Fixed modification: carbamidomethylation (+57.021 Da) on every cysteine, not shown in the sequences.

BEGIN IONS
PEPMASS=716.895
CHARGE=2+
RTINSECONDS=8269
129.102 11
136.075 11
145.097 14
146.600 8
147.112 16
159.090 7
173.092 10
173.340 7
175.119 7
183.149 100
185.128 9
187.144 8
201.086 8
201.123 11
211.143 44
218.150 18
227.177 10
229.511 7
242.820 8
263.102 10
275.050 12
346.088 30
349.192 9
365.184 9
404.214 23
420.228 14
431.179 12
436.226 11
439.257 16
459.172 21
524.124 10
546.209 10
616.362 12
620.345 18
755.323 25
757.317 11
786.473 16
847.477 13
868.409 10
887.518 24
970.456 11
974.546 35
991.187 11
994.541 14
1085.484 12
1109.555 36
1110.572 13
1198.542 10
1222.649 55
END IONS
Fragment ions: 147.112 -> y(1), 218.150 -> y(2), 349.192 -> y(3), 420.228 -> y(4), 620.345 -> y(6), 847.477 -> y(8), 994.541 -> y(9), 1109.555 -> y(10), 1222.649 -> y(11), 211.143 -> b(2), 439.257 -> b(4), 129.102 -> y(1)-H2O, 201.123 -> y(2)-NH3, 183.149 -> a(2), 185.128 -> internal-LA, 227.177 -> internal-IL, 263.102 -> internal-DF
Possible identities:
1. PILDFNISLAMAK (near certain, 99%)
Modifications: none
Chemical formula: C66H109N15O18S
Matched intensity: 49%
Backbone bonds with an ion: 9 of 12
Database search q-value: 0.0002
Source protein: Na(+)/H(+) exchange regulatory cofactor NHE-RF1 (NHERF1, O14745)
Location: 319-331
Neutral mass: 1431.775 Da

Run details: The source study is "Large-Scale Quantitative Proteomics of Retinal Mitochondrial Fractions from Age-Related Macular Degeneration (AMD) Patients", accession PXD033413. Sample origin: Homo sapiens. Recorded for this sample: material: retinal pigment epithelium, organelle-enriched fraction; clinical group: no AMD (Minnesota Grading System stage 1). The protease here was trypsin. Instrument of acquisition: Orbitrap Fusion Lumos.